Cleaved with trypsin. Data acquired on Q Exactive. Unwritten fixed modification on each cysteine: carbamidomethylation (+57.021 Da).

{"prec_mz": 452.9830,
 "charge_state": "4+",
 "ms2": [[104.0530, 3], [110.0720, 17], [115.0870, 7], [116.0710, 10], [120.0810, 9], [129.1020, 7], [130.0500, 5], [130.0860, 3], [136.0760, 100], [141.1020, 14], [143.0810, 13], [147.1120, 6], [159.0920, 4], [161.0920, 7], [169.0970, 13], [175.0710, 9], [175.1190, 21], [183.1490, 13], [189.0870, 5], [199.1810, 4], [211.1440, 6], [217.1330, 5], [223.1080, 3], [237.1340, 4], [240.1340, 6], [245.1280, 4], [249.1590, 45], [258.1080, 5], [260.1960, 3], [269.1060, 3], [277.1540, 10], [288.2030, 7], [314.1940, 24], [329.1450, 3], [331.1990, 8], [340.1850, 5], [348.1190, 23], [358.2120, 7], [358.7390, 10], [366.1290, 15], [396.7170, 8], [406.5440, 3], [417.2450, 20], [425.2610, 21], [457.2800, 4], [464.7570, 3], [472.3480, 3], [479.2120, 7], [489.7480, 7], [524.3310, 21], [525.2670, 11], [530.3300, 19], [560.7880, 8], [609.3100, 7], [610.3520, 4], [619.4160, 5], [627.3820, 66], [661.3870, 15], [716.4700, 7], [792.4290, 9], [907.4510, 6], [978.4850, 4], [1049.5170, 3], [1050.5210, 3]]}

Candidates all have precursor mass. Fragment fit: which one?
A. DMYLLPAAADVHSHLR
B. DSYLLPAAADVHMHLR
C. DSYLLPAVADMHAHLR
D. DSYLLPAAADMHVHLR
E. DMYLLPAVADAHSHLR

Pick D, DSYLLPAAADMHVHLR.

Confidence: secure, 99%
Explained peaks: [(104.05, "M immonium"), (110.07, "H immonium"), (115.09, "int. AA-CO"), (136.08, "Y immonium"), (141.10, "int. PA-CO"), (143.08, "int. AA"), (169.10, "int. PA"), (175.07, "a2"), (175.12, "y1"), (183.15, "int. LP-CO"), (211.14, "int. LP"), (237.13, "int. HV"), (240.13, "int. PAA"), (249.16, "int. YL-CO"), (258.11, "int. AAD"), (269.11, "int. MH"), (277.15, "int. YL"), (288.20, "y2"), (329.15, "int. AAAD"), (331.20, "y5++"), (348.12, "b3-H2O"), (366.13, "b3"), (396.72, "y6++"), (406.54, "y11+++"), (425.26, "y3"), (479.21, "b4"), (489.75, "y8++"), (524.33, "y4"), (525.27, "y9++"), (560.79, "y10++"), (609.31, "y11++"), (661.39, "y5"), (792.43, "y6"), (907.45, "y7"), (978.49, "y8"), (1049.52, "y9"), (1050.52, "y9 iso1")]